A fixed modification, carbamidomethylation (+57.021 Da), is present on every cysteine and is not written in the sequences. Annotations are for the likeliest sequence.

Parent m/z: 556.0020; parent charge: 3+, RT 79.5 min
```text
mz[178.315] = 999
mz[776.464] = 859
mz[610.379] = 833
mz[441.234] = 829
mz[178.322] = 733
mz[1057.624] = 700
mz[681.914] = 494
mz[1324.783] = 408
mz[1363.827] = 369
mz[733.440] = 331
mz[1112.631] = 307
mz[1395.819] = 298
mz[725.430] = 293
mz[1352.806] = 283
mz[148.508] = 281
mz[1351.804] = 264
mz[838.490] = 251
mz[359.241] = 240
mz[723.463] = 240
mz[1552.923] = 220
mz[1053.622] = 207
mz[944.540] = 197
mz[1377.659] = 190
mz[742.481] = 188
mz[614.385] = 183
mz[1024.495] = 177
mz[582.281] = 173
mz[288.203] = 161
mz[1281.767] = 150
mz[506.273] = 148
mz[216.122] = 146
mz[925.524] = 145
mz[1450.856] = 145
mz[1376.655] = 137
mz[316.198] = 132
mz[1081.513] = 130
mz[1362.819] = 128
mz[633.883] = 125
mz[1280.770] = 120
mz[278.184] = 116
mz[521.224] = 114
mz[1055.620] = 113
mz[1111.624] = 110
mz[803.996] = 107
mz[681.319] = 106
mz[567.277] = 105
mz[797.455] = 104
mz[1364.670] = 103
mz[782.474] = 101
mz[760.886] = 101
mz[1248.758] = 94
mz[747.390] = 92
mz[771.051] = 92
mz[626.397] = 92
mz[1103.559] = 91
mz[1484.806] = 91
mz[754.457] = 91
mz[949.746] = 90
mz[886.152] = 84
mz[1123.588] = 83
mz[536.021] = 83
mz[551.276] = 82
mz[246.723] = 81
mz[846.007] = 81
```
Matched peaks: 288.20 (y2 +RL), 359.24 (y3 +A), 278.18 (y5++ +PV), 626.40 (y6 +A), 733.44 (y14++), 610.38 (z6), 723.46 (z7 +I), 838.49 (z8 +D), 925.52 (z9 +S), 1053.62 (z10 +K), 1362.82 (z13 +IPV), 681.91 (z13++), 725.43 (z14++ +S), 614.39 (c6), 742.48 (c7 +K), 944.54 (c9 +SD), 1057.62 (c10 +I), 1324.78 (c13 +APV), 1395.82 (c14 +A), 776.46 (c15++ +R), 1363.83 (z13+H), 1450.86 (z14+H)
Ranked matches:
1. SISIPVKSDIAPVARL (almost certain, 99%)
Molecular formula: C75H132N20O22
Monoisotopic mass: 1664.9825 Da
Precursor error: +1.0 ppm
Matched intensity: 47%
Cleavages seen: 11 of 15
Residues whose order the peaks leave open: S1-I2, I4-V6, P12-V13

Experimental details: Organism: Homo sapiens. Recorded for this sample: method: Orbitrap Fusion Lumos, chymotrypsin digest, EThcD. Peptides were produced with chymotrypsin as the protease. MS/MS fragmentation: EThcD.